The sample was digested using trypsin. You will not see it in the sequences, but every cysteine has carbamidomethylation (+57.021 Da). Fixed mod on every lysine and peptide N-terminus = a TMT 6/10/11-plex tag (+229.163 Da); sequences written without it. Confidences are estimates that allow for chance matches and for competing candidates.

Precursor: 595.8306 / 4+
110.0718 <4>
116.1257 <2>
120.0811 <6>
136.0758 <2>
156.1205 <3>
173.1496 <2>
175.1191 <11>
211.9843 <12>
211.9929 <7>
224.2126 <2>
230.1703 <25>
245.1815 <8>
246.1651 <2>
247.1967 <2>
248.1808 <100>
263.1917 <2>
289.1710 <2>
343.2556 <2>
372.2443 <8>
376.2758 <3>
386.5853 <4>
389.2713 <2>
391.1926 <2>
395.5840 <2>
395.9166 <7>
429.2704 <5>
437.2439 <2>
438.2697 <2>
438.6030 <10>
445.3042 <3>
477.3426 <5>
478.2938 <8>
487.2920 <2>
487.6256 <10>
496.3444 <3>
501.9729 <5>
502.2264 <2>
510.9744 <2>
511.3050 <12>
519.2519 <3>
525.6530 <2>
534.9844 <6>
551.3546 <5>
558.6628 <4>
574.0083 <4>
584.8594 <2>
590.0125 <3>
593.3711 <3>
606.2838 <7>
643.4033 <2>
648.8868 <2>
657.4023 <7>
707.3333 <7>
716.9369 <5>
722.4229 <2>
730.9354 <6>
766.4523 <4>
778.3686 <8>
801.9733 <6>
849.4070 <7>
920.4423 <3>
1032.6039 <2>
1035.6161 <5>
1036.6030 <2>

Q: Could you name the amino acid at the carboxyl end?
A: The residue is arginine (R).

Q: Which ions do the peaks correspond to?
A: 175.1191 [y1 +R], 391.1926 [y3 +SE], 519.2519 [y4 +Q], 606.2838 [y5 +S], 707.3333 [y6 +T], 778.3686 [y7 +A], 849.4070 [y8 +A], 920.4423 [y9 +A], 593.3711 [b6^2], 395.9166 [b6^3], 657.4023 [b7^2 +Q], 438.6030 [b7^3], 730.9354 [b8^2 +F], 487.6256 [b8^3], 766.4523 [b9^2 +A], 511.3050 [b9^3], 801.9733 [b10^2 +A], 534.9844 [b10^3], 558.6628 [b11^3 +A], 502.2264 [y4-17], 584.8594 [b6-17^2], 648.8868 [b7-17^2], 722.4229 [b8-17^2], 120.0811 [immonium F], 230.1703 [intact tag]

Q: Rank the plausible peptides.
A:
1. REALKEQFAAATSQSER [0.99]

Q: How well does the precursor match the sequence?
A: Theoretical m/z = 595.8301, thus error = +0.9 ppm.

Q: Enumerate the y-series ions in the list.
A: y1, y3, y4, y5, y6, y7, y8 and y9.